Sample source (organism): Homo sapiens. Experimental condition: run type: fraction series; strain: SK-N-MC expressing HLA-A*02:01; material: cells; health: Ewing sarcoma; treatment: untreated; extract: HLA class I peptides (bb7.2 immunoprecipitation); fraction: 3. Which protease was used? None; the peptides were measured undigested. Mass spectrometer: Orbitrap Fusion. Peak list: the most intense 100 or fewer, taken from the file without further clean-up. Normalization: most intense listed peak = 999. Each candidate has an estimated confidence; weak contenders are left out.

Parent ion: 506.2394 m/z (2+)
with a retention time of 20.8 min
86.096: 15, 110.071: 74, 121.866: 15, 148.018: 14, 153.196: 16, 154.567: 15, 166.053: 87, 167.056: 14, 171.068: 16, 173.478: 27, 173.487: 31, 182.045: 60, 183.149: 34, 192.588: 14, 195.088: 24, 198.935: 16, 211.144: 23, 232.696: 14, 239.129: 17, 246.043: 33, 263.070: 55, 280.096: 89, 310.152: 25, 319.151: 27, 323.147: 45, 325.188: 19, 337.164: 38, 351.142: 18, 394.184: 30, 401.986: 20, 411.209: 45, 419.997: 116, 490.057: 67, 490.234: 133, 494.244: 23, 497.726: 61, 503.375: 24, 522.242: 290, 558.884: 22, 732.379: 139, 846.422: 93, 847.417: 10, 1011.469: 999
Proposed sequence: AQHGQPLNM[Oxidation]
Reliability: 0.99
Modifications: oxidation on M9; Formula: C41H66N14O14S; Calculated mass: 1010.4604 Da; Intensity explained: 77%; Cleavages seen: 6 of 8; Neutral mass: 1010.464 Da; Residues whose order the peaks leave open: A1-H3
Identified fragments: y1 = 166.053 | y2 = 280.096 | y4 = 490.234 | b3 = 337.164 | b4 = 394.184 | b5 = 522.242 | b6^2+ = 310.152 | b7 = 732.379 | b8 = 846.422 | y2-NH3 = 263.070 | b3-H2O = 319.151 | a5 = 494.244 | parent-NH3^2+ = 497.726 | parent = 1011.469 | int QHG = 323.147 | int PLN = 325.188 | Imm-L/I = 86.096 | Imm-H = 110.071 | y1 isotope = 167.056